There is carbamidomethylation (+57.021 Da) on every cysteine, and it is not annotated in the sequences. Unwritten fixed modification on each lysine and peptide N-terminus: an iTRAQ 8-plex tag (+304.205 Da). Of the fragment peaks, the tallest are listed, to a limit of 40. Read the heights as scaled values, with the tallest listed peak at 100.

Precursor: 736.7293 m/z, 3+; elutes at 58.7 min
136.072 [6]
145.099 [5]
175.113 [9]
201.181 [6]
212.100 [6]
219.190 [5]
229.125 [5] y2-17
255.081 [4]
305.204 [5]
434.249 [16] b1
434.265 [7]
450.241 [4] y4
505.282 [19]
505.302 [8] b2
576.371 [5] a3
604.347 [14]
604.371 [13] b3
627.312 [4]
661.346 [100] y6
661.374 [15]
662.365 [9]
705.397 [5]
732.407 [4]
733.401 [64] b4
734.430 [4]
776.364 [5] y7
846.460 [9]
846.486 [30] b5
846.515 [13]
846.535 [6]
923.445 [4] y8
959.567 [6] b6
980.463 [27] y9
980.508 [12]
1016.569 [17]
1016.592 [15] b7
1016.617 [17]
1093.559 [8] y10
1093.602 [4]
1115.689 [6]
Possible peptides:
1) EAVELLGVLGFDPNFGAR - firm, 99%
PTMs: only the fixed ones
Chemical formula: C94[13C]7H158N25[15N]O29
Theoretical neutral mass: 2207.1893 Da
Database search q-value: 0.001
Order not shown by the fragments: P13-N14, F15-R18

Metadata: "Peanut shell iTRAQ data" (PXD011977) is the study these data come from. The sample comes from Arachis hypogaea. The sample: run type: fraction series; material: shell; extract: high-pH reversed-phase peptide fraction; itraq channels: mixed treatment conditions. Digestion protease: trypsin. MS instrument: TripleTOF 5600.